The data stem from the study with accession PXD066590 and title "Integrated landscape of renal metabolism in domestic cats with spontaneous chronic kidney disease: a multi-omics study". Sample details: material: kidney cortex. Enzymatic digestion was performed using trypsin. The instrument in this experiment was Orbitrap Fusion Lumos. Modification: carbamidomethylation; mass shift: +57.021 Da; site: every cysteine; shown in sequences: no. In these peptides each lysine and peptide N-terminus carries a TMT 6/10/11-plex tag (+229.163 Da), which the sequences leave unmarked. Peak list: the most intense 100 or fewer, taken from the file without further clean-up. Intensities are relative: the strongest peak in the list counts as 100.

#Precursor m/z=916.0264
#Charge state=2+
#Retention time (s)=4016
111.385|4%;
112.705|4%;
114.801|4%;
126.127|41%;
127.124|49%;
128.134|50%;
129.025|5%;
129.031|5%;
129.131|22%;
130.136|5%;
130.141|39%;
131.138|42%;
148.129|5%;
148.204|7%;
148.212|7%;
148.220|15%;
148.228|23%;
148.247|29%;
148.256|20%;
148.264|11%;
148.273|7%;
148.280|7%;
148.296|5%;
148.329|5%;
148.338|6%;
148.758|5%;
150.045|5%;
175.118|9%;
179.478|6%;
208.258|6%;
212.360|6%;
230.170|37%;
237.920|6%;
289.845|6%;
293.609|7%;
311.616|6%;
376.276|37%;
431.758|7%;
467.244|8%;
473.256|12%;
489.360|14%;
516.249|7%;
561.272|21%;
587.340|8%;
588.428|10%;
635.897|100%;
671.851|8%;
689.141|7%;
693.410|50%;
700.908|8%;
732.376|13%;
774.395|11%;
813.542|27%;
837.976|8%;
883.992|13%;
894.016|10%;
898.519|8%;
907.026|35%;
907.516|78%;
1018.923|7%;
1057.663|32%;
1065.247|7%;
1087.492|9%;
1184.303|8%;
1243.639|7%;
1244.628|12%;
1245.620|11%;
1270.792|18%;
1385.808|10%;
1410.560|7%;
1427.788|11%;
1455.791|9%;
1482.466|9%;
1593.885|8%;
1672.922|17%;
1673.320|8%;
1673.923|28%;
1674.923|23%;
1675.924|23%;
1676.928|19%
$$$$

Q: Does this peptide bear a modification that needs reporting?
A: No modification to report.

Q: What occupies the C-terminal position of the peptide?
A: K, lysine.

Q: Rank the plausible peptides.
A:
1. TDDGRPFPQVIK, firm, 99%

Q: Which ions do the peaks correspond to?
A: 126.127 = reporter ion, 127.124 = reporter ion, 128.134 = reporter ion, 129.131 = reporter ion, 130.136 = reporter ion, 130.141 = reporter ion, 131.138 = reporter ion, 230.170 = whole tag, 376.276 = y1, 489.360 = y2, 561.272 = b3, 588.428 = y3, 635.897 = y9^2, 671.851 = b10^2, 693.410 = y10^2, 774.395 = b5, 813.542 = y5, 907.026 = parent-H2O^2, 907.516 = parent-NH3^2, 1057.663 = y7, 1243.639 = b9, 1270.792 = y9, 1385.808 = y10, 1427.788 = a11, 1455.791 = b11

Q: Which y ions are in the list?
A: y1, y2, y3, y5, y7, y9 and y10.

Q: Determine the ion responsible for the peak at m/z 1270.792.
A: mz=1270.792; ion=y9; description=the last 9 residues (GRPFPQVIK), charge 1+

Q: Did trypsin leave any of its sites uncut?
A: The peptide contains none.

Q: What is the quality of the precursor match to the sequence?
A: Taking 916.0275 as the calculated m/z, the error equals -1.2 ppm.